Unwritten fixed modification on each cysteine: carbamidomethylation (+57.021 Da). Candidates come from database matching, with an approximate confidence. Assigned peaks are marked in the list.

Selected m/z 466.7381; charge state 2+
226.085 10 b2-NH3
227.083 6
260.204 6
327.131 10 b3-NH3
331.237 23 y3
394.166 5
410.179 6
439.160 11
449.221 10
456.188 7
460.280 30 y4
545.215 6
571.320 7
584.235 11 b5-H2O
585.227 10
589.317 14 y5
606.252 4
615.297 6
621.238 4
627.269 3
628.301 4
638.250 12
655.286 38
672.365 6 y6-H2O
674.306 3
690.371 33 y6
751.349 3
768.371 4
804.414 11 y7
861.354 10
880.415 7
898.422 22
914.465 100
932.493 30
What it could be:
- QNTEEALK: very high
Modified residues: none
Chemical formula: C38H65N11O16
Theoretical neutral mass: 931.4611 Da
Intensity explained: 31%
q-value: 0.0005
Order taken from the database: A6-K8

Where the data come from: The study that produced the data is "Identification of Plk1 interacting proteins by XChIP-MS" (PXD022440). Species of origin: Xenopus laevis. Formaldehyde cross-linked nuclei, sonication, immunoprecipitation with anti-Plk1 or pre-immune serum on protein A Sepharose, short SDS-PAGE, in-gel trypsin digestion; nanoRSLC C18 75 cm, 180 min gradient, TripleTOF 4600, DDA top 20 CID. Sample details: material: chromatin immunoprecipitate from sperm nuclei replicated in egg extract; extract: formaldehyde cross-linked chromatin immunoprecipitation, in-gel tryptic digest. Cleavage enzyme: trypsin. Data were collected on TripleTOF 4600.